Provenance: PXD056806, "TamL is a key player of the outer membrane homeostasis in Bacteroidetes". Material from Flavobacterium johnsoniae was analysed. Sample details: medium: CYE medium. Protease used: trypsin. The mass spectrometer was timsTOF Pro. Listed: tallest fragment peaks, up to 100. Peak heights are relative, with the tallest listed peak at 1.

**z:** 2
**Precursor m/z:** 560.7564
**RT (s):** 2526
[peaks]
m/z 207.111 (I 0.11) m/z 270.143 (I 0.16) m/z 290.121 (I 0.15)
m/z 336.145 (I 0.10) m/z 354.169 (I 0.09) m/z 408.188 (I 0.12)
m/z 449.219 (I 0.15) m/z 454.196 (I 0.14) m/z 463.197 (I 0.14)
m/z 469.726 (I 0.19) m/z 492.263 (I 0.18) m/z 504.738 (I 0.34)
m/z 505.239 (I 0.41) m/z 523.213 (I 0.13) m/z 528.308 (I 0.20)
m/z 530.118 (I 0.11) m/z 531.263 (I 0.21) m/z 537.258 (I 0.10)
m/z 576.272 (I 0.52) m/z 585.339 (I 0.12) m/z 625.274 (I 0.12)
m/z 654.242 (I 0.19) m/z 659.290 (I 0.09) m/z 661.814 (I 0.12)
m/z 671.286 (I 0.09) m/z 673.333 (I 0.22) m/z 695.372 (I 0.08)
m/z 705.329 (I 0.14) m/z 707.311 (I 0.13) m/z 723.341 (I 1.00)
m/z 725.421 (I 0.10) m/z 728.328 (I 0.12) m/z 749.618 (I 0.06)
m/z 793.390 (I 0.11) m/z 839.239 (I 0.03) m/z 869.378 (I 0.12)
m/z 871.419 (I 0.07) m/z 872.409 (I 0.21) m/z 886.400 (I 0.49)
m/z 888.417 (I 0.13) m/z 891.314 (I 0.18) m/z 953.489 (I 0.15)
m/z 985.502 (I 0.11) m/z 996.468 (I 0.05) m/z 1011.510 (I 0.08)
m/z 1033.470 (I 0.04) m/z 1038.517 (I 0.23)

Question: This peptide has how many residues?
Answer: Residues: 9.

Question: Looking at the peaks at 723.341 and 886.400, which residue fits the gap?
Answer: Gap of 163.059 observed, consistent with residue mass 163.063 for tyrosine (Y).

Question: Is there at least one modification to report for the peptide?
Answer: Negative.

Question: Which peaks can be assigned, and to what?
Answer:
576.27 y5
723.34 y6
886.40 y7
1033.47 y8
705.33 y6-18
869.38 y7-17
207.11 a2

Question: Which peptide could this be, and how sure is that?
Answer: {"SFYFQDSAR": "very high"}